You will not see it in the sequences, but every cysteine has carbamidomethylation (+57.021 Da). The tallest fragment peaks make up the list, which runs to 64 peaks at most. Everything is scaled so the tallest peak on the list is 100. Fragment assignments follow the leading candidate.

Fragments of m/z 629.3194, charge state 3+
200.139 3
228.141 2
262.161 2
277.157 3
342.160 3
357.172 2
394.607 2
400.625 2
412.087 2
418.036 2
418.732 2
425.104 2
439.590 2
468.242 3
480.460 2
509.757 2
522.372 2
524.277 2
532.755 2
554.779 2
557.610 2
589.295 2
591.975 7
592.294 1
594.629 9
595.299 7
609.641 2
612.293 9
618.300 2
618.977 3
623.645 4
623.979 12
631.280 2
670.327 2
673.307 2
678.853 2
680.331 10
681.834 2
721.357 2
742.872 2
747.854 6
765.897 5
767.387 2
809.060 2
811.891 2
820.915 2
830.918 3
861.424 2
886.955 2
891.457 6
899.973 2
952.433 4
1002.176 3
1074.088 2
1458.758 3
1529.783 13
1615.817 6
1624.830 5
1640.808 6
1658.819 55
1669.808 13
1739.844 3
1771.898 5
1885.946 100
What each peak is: 524.28: y4, 595.30: y5 +A, 680.33: y11(2+), 1458.76: y12 +V, 1529.78: y13 +A, 1658.82: y14 +E, 1771.90: y15 +I, 357.17: b3 +NIE, 468.24: b8(2+), 681.83: b12(2+), 1739.84: b15 +FTE, 721.36: y12-NH3(2+), 1640.81: y14-H2O, 820.92: y14-H2O(2+), 861.42: b15-H2O(2+), 200.14: a2, 623.65: precursor-NH3(3+), 1885.95: precursor
Ranking:
* NIEAVHRDQDLAFTEK, 99%
PTMs: none
Molecular formula: C81H128N24O28
Calculated monoisotopic mass: 1884.9330 Da
Precursor error: +1.8 ppm
Matched intensity: 60%
Cleavages seen: 9 of 15
Observed mass: 1884.936 Da
Order not fixed by the main ion series: H6-D8, Q9-L11, F13-E15

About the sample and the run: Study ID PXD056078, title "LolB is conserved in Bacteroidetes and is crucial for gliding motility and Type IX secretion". Origin (species): Flavobacterium johnsoniae. Digestion of the proteins employed trypsin. Spectra from timsTOF Pro.